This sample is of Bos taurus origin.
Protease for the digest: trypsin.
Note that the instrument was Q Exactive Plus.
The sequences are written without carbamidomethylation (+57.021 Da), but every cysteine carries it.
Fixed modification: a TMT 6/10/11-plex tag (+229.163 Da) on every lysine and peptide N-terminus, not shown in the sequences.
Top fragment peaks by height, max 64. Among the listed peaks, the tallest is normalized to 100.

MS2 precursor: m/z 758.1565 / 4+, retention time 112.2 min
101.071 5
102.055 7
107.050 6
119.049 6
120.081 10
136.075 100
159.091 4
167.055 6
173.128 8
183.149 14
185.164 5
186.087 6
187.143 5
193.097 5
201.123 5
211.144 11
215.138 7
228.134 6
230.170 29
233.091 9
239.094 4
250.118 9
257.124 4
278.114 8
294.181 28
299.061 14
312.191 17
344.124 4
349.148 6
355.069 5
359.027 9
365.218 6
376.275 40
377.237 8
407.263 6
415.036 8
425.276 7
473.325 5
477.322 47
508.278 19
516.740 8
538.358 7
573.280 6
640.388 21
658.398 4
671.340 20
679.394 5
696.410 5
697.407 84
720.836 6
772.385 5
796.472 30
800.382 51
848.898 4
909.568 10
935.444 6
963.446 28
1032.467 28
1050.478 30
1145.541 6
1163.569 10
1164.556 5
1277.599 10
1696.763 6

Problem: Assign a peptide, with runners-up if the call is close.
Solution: FMYEYSINYGQAPLTLLVGYTK
Conf.: 99%

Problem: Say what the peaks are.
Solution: imm Y at 136.075, y(4) at 697.407, b(4) at 800.382, y(2) at 477.322, y(1) at 376.275, b(6) at 1050.478, y(5) at 796.472, intact tag at 230.170, b(6)-H2O at 1032.467, int. PLT-H2O at 294.181, b(5) at 963.446, y(3) at 640.388, b(3) at 671.340, b(2) at 508.278, int. PLT at 312.191, int. PL-CO at 183.149, int. PL at 211.144, b(7) at 1163.569, imm F at 120.081, b(8) at 1277.599, int. NY-CO at 250.118, int. SI-CO at 173.128, b(1) at 377.237, int. NY at 278.114, int. PLTL at 425.276, imm E at 102.055, int. LT at 215.138, int. PLTLL at 538.358, b(7)-H2O at 1145.541, int. YGQ at 349.148, int. GQ at 186.087, int. IN at 228.134, int. SI at 201.123, int. LT-CO at 187.143, a(4) at 772.385, imm Q at 101.071, y(4)-H2O at 679.394, int. GQA at 257.124

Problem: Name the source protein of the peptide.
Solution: Vitamin D-binding protein (GC, Q3MHN5), residues 159 to 180; number of other genes with the same peptide: 1.

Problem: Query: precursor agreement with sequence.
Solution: The expected m/z is 758.1579, making the error -1.9 ppm.